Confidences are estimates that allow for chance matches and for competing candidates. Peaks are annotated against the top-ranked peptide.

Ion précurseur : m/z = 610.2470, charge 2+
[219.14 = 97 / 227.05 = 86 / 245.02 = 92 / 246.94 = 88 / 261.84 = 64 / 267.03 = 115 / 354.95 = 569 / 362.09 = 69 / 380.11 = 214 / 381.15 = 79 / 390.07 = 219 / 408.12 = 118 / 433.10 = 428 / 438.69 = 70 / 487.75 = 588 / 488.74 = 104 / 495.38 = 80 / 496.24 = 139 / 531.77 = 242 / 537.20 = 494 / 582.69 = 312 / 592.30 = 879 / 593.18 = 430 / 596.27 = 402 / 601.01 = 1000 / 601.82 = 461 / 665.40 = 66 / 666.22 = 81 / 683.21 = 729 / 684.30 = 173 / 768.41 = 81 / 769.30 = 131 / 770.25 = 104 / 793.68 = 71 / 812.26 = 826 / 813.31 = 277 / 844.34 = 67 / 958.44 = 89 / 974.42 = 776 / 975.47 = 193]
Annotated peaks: y4 = 433.10, y5 = 596.27, y6 = 683.21, y7 = 812.26, y9^2+ = 531.77, b2 = 245.02, b3 = 408.12, b4 = 537.20, b7 = 844.34, y6-18 = 665.40, y6-17 = 666.22, b2-18 = 227.05, b3-18 = 390.07, b6-18 = 769.30, a3 = 380.11, b8 or y8-17 = 958.44, parent-18^2+ = 601.01, y6 13C = 684.30, y7 13C = 813.31
Suggested sequence: (ac)-DSYESYGNSR (confidence 0.80)

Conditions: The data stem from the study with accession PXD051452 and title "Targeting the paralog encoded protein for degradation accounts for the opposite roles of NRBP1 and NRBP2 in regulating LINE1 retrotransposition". The sample is from Homo sapiens. Recorded for this sample: strain: MCF-7; material: cells; extract: immunoprecipitate, in-gel trypsin digest. Peptides were generated by digestion with trypsin. MS2 resolution: low (0.5 m/z tolerance).